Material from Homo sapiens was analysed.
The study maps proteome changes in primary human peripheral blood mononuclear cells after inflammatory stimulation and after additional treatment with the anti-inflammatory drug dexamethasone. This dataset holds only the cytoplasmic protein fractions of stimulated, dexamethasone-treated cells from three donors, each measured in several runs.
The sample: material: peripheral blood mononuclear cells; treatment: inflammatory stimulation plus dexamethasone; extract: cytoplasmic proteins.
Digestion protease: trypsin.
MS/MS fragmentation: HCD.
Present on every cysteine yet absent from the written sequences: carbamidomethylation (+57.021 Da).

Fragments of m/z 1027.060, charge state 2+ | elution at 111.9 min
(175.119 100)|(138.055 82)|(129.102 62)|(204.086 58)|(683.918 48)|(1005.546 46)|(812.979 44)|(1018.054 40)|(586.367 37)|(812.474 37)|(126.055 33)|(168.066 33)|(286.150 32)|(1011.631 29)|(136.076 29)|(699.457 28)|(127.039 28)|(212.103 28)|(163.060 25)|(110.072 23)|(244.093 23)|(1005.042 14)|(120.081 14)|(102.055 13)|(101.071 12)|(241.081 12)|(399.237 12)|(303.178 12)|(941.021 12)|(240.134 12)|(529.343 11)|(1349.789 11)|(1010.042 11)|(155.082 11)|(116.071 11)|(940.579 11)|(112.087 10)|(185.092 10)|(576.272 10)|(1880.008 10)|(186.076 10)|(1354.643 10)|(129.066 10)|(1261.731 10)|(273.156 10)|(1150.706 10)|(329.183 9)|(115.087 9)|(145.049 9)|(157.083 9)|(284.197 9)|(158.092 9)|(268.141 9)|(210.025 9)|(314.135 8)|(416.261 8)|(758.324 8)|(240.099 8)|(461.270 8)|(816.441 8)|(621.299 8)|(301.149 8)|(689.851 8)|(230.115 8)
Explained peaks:
175.119: y1 +R
303.178: y2 +Q
416.261: y3 +I
529.343: y4 +L
586.367: y5 +G
699.457: y6 +L
940.579: y8 +QL
1011.631: y9 +A
683.918: y12++ +AQR
812.474: y14++ +QE
941.021: y17++ +GAE
230.115: b3 +ATG
301.149: b4 +A
758.324: b8
621.299: b12++
158.092: y1-NH3
286.150: y2-NH3
399.237: y3-NH3
1150.706: y10-NH3
1349.789: y12-NH3
155.082: b2-H2O
212.103: b3-H2O
273.156: a4
1018.054: precursor-H2O++
284.197: internal-LLG
101.071: imm Q
102.055: imm E
112.087: imm R-NH3
812.979: y14++ 13C
Possible peptides:
1) ATGAEQEAQRAQLLGLIQR, 99%
Chemical formula: C86H149N29O29 | Monoisotopic mass: 2052.1076 Da